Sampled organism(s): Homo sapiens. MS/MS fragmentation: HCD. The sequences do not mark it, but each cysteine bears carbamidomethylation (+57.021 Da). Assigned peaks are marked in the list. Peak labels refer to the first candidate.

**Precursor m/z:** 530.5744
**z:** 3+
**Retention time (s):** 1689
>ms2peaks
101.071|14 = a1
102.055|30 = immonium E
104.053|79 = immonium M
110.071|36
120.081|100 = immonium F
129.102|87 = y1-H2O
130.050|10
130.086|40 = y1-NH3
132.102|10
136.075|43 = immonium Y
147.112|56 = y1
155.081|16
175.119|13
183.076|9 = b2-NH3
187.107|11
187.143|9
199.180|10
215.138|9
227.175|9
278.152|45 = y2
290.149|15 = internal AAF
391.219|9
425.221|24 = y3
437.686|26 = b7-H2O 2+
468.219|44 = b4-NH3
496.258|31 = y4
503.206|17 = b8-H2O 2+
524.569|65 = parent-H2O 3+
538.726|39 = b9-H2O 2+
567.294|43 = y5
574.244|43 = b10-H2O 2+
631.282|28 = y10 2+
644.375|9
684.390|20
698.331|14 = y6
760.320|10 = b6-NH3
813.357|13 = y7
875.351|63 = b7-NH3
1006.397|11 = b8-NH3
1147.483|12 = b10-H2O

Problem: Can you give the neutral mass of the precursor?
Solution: The neutral mass is 1588.701 Da, from (m/z − 1.00728) × 3.

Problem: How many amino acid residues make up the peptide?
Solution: 13 residues.

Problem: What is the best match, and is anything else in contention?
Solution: QAERYEDMAAFMK, 99%